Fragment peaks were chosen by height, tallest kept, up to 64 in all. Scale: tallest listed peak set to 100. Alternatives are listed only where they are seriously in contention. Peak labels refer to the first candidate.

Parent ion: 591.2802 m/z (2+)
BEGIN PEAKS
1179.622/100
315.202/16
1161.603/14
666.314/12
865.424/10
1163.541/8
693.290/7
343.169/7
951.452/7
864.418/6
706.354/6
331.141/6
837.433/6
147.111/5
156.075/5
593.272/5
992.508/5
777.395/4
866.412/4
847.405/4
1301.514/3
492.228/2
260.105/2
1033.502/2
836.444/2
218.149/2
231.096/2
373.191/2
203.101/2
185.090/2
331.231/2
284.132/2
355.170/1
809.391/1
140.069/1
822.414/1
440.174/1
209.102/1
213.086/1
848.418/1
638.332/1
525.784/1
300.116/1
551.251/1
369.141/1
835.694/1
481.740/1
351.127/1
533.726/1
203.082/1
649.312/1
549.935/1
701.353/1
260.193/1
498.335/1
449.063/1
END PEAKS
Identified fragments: 156.075: y1 +H | 284.132: y3 +GA | 355.170: y4 +A | 492.228: y5 +H | 593.272: y6 +T | 706.354: y7 +L | 777.395: y8 +A | 864.418: y9 +S | 951.452: y10 +S | 231.096: b2 +ET | 209.102: y2-H2O | 213.086: b2-H2O | 300.116: b3-H2O | 203.101: a2
Matches:
1. ETSSALTHAGAH	0.99
Modified residues: none
Calculated monoisotopic mass: 1180.5473 Da
Mass error: -1.2 ppm
Explained intensity: 16%
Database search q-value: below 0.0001
Protein's organism: Homo sapiens

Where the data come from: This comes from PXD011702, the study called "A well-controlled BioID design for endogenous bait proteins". The material is from Homo sapiens. Proteolysis: trypsin. The spectra were recorded on Q Exactive. Fragment peaks have been charge-reduced to 1+ wherever their charge could be determined.